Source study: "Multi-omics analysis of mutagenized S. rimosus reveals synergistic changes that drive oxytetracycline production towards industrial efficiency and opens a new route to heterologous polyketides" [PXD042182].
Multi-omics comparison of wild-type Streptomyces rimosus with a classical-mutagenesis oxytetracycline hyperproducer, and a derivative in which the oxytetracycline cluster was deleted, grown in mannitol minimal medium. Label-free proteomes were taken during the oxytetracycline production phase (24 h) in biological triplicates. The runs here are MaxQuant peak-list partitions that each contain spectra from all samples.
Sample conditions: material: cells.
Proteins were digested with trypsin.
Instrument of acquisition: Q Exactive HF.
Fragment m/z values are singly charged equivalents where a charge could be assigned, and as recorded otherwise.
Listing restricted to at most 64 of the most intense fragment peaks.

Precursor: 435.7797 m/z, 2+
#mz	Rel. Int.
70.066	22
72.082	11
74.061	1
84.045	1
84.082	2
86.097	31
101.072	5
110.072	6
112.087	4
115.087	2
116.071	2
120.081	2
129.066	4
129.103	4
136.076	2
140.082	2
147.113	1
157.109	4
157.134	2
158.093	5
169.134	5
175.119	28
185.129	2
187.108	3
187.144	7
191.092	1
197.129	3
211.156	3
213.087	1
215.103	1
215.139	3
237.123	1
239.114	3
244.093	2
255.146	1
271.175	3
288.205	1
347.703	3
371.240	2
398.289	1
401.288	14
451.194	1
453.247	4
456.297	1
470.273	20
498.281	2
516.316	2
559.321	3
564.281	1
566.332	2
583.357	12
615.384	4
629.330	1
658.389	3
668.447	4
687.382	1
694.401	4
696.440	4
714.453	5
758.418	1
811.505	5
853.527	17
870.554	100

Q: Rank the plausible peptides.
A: RVVDLIR
Match probability: 0.99

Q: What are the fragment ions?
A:
* 175.119 = y1
* 288.205 = y2
* 401.288 = y3
* 516.316 = y4
* 615.384 = y5
* 714.453 = y6
* 470.273 = b4
* 583.357 = b5
* 696.440 = b6
* 157.109 = y1-H2O
* 158.093 = y1-NH3
* 271.175 = y2-NH3
* 453.247 = b4-NH3
* 566.332 = b5-NH3
* 668.447 = a6
* 870.554 = precursor
* 72.082 = V immonium
* 86.097 = L/I immonium
* 112.087 = R-NH3 immonium

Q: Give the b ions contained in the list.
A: b4, b5 and b6.

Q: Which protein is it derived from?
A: Large ribosomal subunit protein uL22 (rplV, A0ABY3Z3J7), residues 27 to 33.